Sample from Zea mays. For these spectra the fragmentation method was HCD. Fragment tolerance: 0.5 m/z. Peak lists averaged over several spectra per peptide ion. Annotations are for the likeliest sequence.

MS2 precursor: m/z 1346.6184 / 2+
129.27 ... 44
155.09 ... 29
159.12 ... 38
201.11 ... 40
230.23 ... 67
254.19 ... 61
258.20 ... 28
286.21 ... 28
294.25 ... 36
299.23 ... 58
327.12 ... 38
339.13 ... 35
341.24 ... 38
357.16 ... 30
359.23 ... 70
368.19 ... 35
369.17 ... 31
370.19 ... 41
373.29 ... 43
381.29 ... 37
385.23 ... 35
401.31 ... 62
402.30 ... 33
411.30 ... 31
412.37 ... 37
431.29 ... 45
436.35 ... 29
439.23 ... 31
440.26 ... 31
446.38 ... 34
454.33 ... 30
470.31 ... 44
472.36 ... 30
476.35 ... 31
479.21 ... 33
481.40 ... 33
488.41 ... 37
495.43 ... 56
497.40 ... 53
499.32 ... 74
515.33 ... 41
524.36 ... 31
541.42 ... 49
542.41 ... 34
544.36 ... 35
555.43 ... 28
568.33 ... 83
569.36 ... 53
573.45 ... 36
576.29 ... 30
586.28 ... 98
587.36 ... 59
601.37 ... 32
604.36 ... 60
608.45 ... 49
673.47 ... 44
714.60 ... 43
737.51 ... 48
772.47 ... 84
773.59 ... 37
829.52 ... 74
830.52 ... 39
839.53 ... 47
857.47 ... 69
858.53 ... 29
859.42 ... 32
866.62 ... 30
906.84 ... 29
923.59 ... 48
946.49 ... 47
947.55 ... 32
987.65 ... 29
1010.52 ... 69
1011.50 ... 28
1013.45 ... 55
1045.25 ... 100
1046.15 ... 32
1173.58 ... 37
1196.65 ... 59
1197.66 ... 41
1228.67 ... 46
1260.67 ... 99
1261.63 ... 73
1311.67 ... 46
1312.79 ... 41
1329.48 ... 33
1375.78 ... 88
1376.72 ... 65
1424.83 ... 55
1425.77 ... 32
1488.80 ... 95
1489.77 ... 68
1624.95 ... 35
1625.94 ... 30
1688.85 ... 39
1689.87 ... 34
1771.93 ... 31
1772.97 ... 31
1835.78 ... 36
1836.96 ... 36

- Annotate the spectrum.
  159.12 is b2, 230.23 is b3, 294.25 is y2, 341.24 is b4-H2O, 359.23 is b4, 381.29 is y3, 446.38 is b5, 495.43 is y4, 515.33 is b6-H2O, 576.29 is a7, 604.36 is b7, 608.45 is y5, 737.51 is y6, 839.53 is b10-H2O, 857.47 is b10, 858.53 is b10 iso1, 866.62 is y7, 923.59 is y8, 987.65 is y18-H2O(2+), 1010.52 is y9, 1011.50 is y9 iso1, 1045.25 is y19(2+), 1173.58 is y10, 1260.67 is y11, 1261.63 is y11 iso1, 1375.78 is y12, 1376.72 is y12 iso1, 1488.80 is y13, 1489.77 is y13 iso1, 1688.85 is y15, 1689.87 is y15 iso1

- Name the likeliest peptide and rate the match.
  TGAESSAPGVFSILDSYSGEELNSM[+15.9949]K (firm, 99%)

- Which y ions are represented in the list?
  y2, y3, y4, y5, y6, y7, y8, y9, y10, y11, y12, y13, y15 and y19.

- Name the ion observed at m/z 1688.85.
  That's y15 at m/z 1688.85, in other words the last 15 residues (SILDSYSGEELNSMK), charge 1+.